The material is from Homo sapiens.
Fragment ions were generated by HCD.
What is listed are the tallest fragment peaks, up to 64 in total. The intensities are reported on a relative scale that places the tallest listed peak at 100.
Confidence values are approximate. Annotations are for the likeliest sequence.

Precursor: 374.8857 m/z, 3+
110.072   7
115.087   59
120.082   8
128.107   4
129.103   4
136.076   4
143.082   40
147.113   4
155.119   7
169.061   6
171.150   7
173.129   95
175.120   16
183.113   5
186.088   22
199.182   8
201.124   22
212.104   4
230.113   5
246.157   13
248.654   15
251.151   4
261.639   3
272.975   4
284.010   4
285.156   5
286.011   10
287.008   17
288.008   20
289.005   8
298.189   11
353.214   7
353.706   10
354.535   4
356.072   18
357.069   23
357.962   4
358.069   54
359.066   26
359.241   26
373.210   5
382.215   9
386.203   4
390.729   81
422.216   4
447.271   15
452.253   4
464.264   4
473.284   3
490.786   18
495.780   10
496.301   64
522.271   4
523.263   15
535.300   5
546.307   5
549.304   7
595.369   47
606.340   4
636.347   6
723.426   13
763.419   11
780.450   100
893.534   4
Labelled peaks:
m/z 175.120: y1
m/z 246.157: y2
m/z 359.241: y3
m/z 496.301: y4
m/z 248.654: y4^2
m/z 595.369: y5
m/z 298.189: y5^2
m/z 723.426: y6
m/z 780.450: y7
m/z 390.729: y7^2
m/z 893.534: y8
m/z 447.271: y8^2
m/z 490.786: y9^2
m/z 143.082: b2
m/z 230.113: b3
m/z 353.706: y6-NH3^2
m/z 763.419: y7-NH3
m/z 212.104: b3-H2O
m/z 115.087: a2
m/z 173.129: internal SI-CO
m/z 183.113: internal SI-H2O
m/z 186.088: internal GQ
m/z 201.124: internal SI
m/z 251.151: internal HL
m/z 285.156: internal GQV
m/z 386.203: internal SIGQ
m/z 422.216: internal GQVH
m/z 110.072: immonium H
Top hit: AASIGQVHLAR
Probability: 99%
Calculated mass: 1121.6305 Da; Mass error: +4.2 ppm; Explained intensity: 68%; Precursor neutral mass: 1121.635 Da; Order taken from the database: none